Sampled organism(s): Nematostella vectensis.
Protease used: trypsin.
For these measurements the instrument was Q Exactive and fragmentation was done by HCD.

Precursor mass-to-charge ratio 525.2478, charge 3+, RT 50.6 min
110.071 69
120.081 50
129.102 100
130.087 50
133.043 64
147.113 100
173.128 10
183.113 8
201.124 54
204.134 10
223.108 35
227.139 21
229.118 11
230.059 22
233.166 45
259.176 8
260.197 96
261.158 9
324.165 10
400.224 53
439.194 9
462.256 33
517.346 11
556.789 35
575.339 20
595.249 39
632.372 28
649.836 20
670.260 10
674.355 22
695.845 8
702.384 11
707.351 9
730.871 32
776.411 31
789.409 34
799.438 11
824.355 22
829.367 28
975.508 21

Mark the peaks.
H immonium (110.071), y_1-H2O (129.102), y_1-NH3 (130.087), a_1 (133.043), y_1 (147.113), int. LS-CO (173.128), int. LS-H2O (183.113), int. LS (201.124), int. DI (229.118), y_2 (260.197), int. SVH (324.165), int. DSVH (439.194), y_4 (462.256), y_10^2+ (556.789), y_5 (575.339), y_12^2+ (649.836), b_6 (670.260), y_13^2+ (707.351), y_7 (776.411), y_9 (975.508)

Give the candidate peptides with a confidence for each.
- C(+57.02)DSVHAQSNLSDIK, almost certain

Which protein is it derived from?
Uncharacterized protein (NEMVEDRAFT_v1g210724, A7SDT8), residues 90 to 103.

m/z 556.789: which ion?
That's y_10^2+ at m/z 556.789, in other words the last 10 residues (HAQSNLSDIK), charge 2+.

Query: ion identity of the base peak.
m/z 147.113 is identified as y_1, representing the last residue (K), charge 1+.

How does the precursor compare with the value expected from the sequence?
Taking 525.2473 as the calculated m/z, the error equals +0.9 ppm.